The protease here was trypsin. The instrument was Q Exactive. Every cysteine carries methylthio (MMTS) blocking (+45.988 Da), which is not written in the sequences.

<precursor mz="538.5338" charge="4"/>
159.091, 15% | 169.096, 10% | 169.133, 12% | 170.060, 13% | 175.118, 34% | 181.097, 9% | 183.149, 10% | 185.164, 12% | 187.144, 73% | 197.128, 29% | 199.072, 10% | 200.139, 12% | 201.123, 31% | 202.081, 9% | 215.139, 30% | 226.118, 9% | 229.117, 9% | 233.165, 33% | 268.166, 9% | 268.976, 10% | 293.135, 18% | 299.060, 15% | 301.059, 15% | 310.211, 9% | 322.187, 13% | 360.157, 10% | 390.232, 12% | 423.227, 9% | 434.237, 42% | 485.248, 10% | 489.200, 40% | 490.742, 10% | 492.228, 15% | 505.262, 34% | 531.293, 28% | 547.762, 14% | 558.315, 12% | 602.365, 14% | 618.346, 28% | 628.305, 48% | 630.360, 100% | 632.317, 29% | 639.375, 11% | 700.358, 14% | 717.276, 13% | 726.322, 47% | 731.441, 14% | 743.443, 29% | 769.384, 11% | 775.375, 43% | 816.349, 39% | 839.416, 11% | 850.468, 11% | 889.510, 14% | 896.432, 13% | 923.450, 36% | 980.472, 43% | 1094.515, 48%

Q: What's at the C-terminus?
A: Arginine, R.

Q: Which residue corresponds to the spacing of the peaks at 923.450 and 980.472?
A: It works out to 57.022, which fits glycine (G) (residue mass 57.021).

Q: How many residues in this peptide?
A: Residues: 20.

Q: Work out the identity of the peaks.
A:
| m/z | ion |
|---|---|
| 630.360 | b6 |
| 1094.515 | y9 |
| 980.472 | y8 |
| 434.237 | b4 |
| 923.450 | y7 |
| 175.118 | y1 |
| 632.317 | y4 |
| 743.443 | b7 |
| 531.293 | b5 |
| 547.762 | y9++ |
| 602.365 | a6 |
| 322.187 | y2 |
| 769.384 | y5 |
| 485.248 | y3 |
| 490.742 | y8++ |
| 310.211 | internal-PVI |

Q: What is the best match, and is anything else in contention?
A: KTGFPVIAGSVNGPGHFYFR (confidence 99%)